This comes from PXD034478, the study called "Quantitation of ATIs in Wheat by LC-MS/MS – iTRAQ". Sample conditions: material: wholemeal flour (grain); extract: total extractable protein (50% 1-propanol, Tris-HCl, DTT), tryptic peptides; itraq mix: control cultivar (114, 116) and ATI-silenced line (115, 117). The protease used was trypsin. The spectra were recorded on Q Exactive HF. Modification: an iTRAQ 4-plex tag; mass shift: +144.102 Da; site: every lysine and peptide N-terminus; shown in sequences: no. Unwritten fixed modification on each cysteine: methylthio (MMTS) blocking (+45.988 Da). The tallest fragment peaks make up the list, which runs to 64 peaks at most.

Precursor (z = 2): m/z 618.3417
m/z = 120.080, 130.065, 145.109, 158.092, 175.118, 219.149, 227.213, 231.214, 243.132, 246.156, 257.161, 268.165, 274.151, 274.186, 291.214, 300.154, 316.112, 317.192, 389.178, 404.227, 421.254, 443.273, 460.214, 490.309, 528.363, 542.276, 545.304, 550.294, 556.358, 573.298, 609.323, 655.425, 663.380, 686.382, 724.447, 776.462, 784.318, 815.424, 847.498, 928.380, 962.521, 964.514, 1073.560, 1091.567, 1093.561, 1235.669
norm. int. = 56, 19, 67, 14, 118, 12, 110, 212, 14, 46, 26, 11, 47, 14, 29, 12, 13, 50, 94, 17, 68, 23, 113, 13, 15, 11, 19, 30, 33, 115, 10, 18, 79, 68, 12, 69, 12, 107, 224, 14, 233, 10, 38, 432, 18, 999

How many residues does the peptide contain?
It contains 9 residues.

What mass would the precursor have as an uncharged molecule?
Applying (m/z − 1.00728) × 2 yields 1234.669 Da.

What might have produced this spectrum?
EN[+0.9840]ALLEFVR
Confidence in the match: confident

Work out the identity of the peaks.
120.080 imm(F)
145.109 intact tag
158.092 y1-NH3
175.118 y1
243.132 internal-LE
246.156 a1
257.161 y2-NH3
274.151 b1
274.186 y2
300.154 internal-N[+0.9840]AL
389.178 b2
404.227 y3-NH3
421.254 y3
460.214 b3
545.304 a4
550.294 y4
573.298 b4
663.380 y5
686.382 b5
776.462 y6
815.424 b6
847.498 y7
962.521 y8
1235.669 prec

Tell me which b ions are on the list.
b1, b2, b3, b4, b5 and b6.

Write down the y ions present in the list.
y1, y2, y3, y4, y5, y6, y7 and y8.

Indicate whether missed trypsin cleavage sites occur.
No missed sites.